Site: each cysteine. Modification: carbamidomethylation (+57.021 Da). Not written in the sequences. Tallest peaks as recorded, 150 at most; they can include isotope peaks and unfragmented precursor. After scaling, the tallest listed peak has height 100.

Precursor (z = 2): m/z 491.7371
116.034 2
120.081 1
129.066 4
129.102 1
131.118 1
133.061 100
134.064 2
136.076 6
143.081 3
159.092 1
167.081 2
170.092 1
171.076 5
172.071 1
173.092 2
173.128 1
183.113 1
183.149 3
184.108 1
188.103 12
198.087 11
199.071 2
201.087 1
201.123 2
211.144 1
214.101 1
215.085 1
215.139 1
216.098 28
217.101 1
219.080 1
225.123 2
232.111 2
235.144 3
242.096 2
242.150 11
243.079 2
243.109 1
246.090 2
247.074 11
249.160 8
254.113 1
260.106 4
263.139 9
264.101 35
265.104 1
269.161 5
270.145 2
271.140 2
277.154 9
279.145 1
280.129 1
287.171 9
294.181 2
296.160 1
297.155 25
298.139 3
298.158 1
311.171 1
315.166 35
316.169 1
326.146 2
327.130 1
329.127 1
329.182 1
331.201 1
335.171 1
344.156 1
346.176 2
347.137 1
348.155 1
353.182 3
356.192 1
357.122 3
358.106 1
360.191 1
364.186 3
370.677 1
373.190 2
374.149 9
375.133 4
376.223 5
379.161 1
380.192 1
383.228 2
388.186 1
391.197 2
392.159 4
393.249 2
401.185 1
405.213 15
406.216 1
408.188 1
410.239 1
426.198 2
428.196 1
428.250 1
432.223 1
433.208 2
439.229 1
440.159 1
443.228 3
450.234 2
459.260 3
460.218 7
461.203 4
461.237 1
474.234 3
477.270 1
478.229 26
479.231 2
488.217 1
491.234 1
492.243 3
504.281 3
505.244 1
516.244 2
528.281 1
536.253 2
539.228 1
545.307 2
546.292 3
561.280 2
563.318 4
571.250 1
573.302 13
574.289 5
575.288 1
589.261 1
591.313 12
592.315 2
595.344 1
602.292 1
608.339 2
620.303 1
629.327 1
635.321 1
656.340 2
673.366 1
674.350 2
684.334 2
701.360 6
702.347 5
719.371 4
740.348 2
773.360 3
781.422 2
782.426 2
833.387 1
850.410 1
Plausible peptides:
* NSLYLQMN (99%)
Mods: none
Theoretical neutral mass: 981.4590 Da
Error: +0.7 ppm
Matched intensity: 65%
Cleavages seen: 5 of 7
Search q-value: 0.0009
Order not fixed by the main ion series: N1-L3
Marked peaks:
y1	133.061
y2	264.101
b3	315.166
b4	478.229
b3-H2O	297.155
YLQ internal	405.213
b5-H2O	573.302
b5	591.313
y2-NH3	247.074
LQ internal	242.150
LY internal	277.154
y3-H2O	374.149
a3	287.171
LY-CO internal	249.160
b4-H2O	460.218
imm Y	136.076
b6-H2O	701.360
b5-NH3	574.289
b6-NH3	702.347
b4-NH3	461.203
y3-NH3	375.133
a5	563.318
y3	392.159
QM internal	260.106
b6	719.371
SLY internal	364.186
b3-NH3	298.139
b4 M+1	479.231
SLY-H2O internal	346.176
a4	450.234
LQM internal	373.190
YLQM internal	536.253
SL internal	201.123
QM-CO internal	232.111
b5 M+1	592.315
y2-H2O	246.090
y1 M+1	134.064
y1-NH3	116.034
b7	850.410
SL-CO internal	173.128
b3-H2O M+1	298.158
y4-NH3	488.217
y4	505.244
b3 M+1	316.169
b7-NH3	833.387
SL-H2O internal	183.113
YLQ internal M+1	406.216
b5-NH3 M+1	575.288
SLYL internal	477.270
y2 M+1	265.104

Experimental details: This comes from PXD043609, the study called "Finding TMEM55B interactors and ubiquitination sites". Species sampled: Homo sapiens. Sample details: strain: U2OS; material: cells; genotype: overexpression of TMEM55B-GFP; extract: GFP immunoprecipitation, gel bands. Proteolysis was carried out with trypsin. How were the spectra acquired? On Orbitrap Fusion Lumos, using HCD.